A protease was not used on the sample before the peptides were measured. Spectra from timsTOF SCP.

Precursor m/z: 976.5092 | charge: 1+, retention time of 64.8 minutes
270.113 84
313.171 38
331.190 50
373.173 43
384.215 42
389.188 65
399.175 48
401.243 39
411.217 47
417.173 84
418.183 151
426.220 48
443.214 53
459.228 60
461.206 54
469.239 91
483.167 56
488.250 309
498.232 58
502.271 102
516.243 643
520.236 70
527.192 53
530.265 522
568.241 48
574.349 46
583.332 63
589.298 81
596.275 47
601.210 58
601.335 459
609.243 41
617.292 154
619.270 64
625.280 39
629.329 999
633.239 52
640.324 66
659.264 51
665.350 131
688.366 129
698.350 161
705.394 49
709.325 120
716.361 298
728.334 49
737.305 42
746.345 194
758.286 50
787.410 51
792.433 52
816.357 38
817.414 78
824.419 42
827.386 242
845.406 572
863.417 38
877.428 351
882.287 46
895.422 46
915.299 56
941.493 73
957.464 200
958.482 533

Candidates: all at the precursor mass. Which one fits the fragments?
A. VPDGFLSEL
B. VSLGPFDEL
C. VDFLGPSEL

Final answer: A, VPDGFLSEL. Totals of matched b and y ions: 6 for A, 4 for B and 4 for C.

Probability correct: 99%
Peak identities: 629.329 b6 | 516.243 b5 | 845.406 b8 | 958.482 precursor-H2O | 530.265 internal PDGFL | 601.335 a6 | 877.428 y8 | 488.250 a5 | 716.361 b7 | 827.386 b8-H2O | 698.350 b7-H2O | 617.292 internal PDGFLS | 665.350 y6 | 688.366 a7 | 270.113 internal PDG | 417.173 internal PDGF | 817.414 a8 | 498.232 b5-H2O